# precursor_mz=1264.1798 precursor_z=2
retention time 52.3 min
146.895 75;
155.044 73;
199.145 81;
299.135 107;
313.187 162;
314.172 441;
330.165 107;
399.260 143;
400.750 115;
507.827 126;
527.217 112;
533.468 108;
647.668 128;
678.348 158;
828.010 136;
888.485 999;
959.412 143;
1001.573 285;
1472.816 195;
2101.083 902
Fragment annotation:
m/z 888.49: y8
m/z 2101.08: y19
m/z 314.17: b3
m/z 1001.57: y9
m/z 678.35: y6
m/z 299.14: int PNS
m/z 330.17: int SIE
m/z 199.15: b2
Likeliest peptide: VVDIPNSMTVLDELLPISIEMAK, high or VVNIPNSMTVLDELLPISIEMAK as its M+1 isotope, very low
Modified residues: none; Precursor error: +5.0 ppm; Intensity explained: 67%; Bonds covered: 6 of 22; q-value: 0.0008; Precursor neutral mass: 2526.345 Da; Order taken from the database: P5-L14, P16-I17, S18-K23

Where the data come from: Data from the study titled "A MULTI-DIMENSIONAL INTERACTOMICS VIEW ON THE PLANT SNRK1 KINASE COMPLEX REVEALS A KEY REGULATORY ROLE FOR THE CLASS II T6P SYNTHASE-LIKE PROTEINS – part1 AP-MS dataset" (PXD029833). The material is from Arabidopsis thaliana. The enzyme used for digestion was trypsin.